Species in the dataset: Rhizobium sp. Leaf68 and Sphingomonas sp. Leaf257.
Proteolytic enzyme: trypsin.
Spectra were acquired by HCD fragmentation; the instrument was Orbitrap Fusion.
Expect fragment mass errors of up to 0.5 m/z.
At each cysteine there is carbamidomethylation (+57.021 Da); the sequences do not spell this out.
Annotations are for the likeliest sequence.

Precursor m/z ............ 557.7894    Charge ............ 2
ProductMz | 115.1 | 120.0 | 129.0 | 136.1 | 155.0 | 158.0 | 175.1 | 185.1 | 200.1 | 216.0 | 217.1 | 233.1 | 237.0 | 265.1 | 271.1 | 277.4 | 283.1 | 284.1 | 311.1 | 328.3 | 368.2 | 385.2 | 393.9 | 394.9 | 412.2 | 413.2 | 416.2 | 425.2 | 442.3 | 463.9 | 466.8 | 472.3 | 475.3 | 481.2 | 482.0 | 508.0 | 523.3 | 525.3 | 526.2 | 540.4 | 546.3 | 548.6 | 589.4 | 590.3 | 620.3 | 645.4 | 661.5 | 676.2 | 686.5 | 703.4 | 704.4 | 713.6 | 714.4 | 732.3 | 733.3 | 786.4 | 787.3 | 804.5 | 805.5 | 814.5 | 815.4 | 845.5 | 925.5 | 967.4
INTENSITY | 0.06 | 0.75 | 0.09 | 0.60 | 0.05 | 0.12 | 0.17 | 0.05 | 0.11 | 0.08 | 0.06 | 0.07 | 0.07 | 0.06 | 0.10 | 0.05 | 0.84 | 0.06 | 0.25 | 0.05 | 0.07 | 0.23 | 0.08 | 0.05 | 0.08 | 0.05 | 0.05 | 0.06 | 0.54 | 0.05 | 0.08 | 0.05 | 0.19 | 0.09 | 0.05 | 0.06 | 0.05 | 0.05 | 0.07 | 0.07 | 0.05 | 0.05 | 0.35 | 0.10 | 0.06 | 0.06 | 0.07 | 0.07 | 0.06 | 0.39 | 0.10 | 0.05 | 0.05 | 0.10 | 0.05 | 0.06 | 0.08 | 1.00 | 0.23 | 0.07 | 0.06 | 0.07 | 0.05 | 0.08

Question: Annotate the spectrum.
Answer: 175.1 = y1; 385.2 = y3; 442.3 = y4; 589.4 = y5; 703.4 = y6; 804.5 = y7; 967.4 = y8; 311.1 = b2; 412.2 = b3; 526.2 = b4; 158.0 = y1-NH3; 271.1 = y2-NH3; 368.2 = y3-NH3; 425.2 = y4-NH3; 786.4 = y7-H2O; 787.3 = y7-NH3; 393.9 = y7-H2O++; 475.3 = y8-H2O++; 283.1 = a2; 136.1 = Y immonium; 590.3 = y5 isotope; 704.4 = y6 isotope; 805.5 = y7 isotope

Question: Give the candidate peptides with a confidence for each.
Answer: FYTNFGPLR (confident)

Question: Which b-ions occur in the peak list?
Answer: b2, b3 and b4.

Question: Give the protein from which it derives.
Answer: Membrane protein (SB4_16120, A0A147IM42, Sphingomonas sanguinis), residues 703 to 711 (not unique: other genes encoding it, 5).

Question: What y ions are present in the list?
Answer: y1, y3, y4, y5, y6, y7 and y8.

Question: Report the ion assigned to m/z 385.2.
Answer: The m/z 385.2 peak is y3, meaning the last 3 residues (PLR), charge 1+.